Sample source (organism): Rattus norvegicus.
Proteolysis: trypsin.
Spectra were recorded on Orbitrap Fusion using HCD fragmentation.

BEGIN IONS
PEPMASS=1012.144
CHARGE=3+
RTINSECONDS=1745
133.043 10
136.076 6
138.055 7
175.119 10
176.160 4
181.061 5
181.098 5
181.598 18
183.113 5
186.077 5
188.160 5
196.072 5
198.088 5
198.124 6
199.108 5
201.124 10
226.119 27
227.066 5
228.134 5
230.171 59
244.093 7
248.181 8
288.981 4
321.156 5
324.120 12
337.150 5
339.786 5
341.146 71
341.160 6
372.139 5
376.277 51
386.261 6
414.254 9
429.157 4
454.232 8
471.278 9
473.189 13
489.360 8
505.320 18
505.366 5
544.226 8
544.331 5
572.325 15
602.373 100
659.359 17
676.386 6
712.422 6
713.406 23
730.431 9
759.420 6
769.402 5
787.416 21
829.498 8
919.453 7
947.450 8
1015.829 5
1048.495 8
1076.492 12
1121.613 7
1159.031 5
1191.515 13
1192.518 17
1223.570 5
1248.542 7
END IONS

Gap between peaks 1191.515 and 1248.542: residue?
A gap of 57.027 fits glycine (G), residue mass 57.021.

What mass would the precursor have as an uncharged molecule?
Using (m/z − 1.00728) × 3, the mass is 3033.410 Da.

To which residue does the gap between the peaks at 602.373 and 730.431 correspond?
The gap equals 128.058 and corresponds to glutamine (Q), which has a residue mass of 128.059.

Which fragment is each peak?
{"y1": 376.277, "y2": 505.320, "y3": 602.373, "y4": 730.431, "y5": 829.498, "b2": 414.254, "b3": 471.278, "b4": 572.325, "b5": 659.359, "b6": 787.416, "b7": 947.450, "b8": 1076.492, "b9": 1191.515, "b10": 1248.542, "y4-H2O": 712.422, "y4-NH3": 713.406, "b6-H2O": 769.402, "a2": 386.261, "a4": 544.331, "a6": 759.420, "a7": 919.453, "a8": 1048.495, "int(PQ-CO)": 198.124, "int(PQ)": 226.119, "int(VQ)": 228.134, "int(QD)": 244.093, "int(PQD)": 341.146, "int(PQDL)": 454.232, "imm. C(cam)": 133.043, "cleaved tag": 230.171, "b9 M+1": 1192.518}

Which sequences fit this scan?
[TMT6plex]-PSGTSQC[Carbamidomethyl]EDGSAGC[Carbamidomethyl]PQDLEVQPEK[TMT6plex]
Estimated probability: 0.99